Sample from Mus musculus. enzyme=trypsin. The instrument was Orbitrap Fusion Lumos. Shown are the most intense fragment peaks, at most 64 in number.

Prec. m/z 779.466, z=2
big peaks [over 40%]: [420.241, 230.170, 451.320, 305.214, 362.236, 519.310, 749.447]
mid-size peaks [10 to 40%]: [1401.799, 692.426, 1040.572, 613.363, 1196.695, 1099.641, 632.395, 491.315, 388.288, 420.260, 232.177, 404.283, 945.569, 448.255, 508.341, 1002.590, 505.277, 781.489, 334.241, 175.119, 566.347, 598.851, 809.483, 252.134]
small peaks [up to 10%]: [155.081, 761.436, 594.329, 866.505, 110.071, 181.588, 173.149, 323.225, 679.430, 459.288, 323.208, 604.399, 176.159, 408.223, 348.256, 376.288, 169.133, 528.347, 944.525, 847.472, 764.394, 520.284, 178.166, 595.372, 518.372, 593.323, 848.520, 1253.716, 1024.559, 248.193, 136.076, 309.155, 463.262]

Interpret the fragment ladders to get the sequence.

Given a precursor m/z of 779.466 and a charge of 2+, the neutral mass equals 1556.917 Da.

y ions, from the C-terminus, starting at water plus a proton (19.018):
y1 451.320: +432.302 = K(+304.21)
y2 508.341: +57.021 = G
y3 595.372: +87.031 = S
y4 692.426: +97.054 = P
y5 749.447: +57.021 = G
y6 848.520: +99.073 = V
y7 945.569: +97.049 = P
y8 1002.590: +57.021 = G
y9 1099.641: +97.051 = P
y10 1196.695: +97.054 = P
The last y ion falls 361.23 short of MH+, which corresponds to G with the terminal +304.21

The b series is read from the N-terminus and starts from a proton (1.007):
b1 362.236: +361.229 = G with the terminal +304.21
b2 459.288: +97.052 = P
b4 613.363: +154.075 = maybe G + P; order not shown
b6 809.483: +196.120 = maybe P + V; order not shown
b7 866.505: +57.022 = G

The matched peptide reads [TMTpro]-GPPGPVGPSGK[TMTpro] and has a calculated mass of 1556.917 Da.

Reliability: near certain
Peak labels: 451.320: y1 | 305.214: tag ion | 362.236: b1 | 749.447: y5 | 692.426: y4 | 613.363: b4 | 1196.695: y10 | 1099.641: y9 | 491.315: y2-NH3 | 945.569: y7 | 448.255: internal PPGPV | 508.341: y2 | 1002.590: y8 | 505.277: internal PPGPVG | 781.489: a6 | 334.241: a1 | 598.851: y10++ | 809.483: b6 | 252.134: internal PPG | 866.505: b7 | 459.288: b2 | 408.223: internal PGPVG | 528.347: a3 | 595.372: y3 | 848.520: y6